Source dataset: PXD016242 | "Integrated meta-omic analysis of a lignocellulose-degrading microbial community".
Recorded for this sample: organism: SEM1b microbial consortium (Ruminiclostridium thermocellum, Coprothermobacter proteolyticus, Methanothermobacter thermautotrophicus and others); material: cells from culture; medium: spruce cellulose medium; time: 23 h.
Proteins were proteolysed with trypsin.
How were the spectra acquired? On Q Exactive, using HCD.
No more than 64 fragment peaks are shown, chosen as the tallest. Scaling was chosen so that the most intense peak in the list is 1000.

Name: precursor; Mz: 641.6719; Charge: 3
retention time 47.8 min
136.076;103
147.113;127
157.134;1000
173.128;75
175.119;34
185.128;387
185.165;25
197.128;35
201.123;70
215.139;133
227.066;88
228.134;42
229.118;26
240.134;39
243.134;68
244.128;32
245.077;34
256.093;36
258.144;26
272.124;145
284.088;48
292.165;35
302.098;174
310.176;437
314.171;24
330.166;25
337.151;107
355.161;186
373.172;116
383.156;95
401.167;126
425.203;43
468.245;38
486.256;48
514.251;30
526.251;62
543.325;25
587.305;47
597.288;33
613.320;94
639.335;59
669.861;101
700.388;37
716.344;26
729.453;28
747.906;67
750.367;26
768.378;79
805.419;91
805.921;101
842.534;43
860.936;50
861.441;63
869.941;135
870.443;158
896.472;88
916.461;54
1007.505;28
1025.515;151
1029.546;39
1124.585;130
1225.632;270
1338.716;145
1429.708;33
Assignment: ALEDGVITVEKELTDYK - 0.99
Chemical formula: C85H139N19O31
Monoisotopic mass: 1921.9884 Da
Precursor mass error: +2.8 ppm
Matched intensity: 82%
Backbone bonds with an ion: 14 of 16
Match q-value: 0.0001
Protein match: Methyl-coenzyme M reductase subunit beta (mcrB, A0A842YLJ1)
Location: 276-292
Precursor neutral mass: 1921.994 Da
Ions assigned:
157.134 a2
310.176 y2
185.128 b2
1225.632 y10
302.098 EDG internal
870.443 y15++ M+1
1025.515 y8
272.124 DGV internal
1338.716 y11
869.941 y15++
215.139 IT internal
1124.585 y9
147.113 y1
401.167 EDGV internal
136.076 imm Y
669.861 y11++
805.921 y14++ M+1
613.320 y10++
805.419 y14++
227.066 ED-H2O internal
896.472 y7
768.378 y6
173.128 TV-CO internal
201.123 TV internal
243.134 LE internal
747.906 y13++
861.441 y15-H2O++ M+1
526.251 y4
639.335 y5
860.936 y15-H2O++
486.256 VEKE internal
284.088 EDG-H2O internal
425.203 y3
240.134 EK-H2O internal
197.128 IT-H2O internal
292.165 y2-H2O
245.077 ED internal
1007.505 y8-H2O
750.367 y6-H2O
258.144 EK internal
229.118 VE internal
330.166 TVE internal
314.171 b3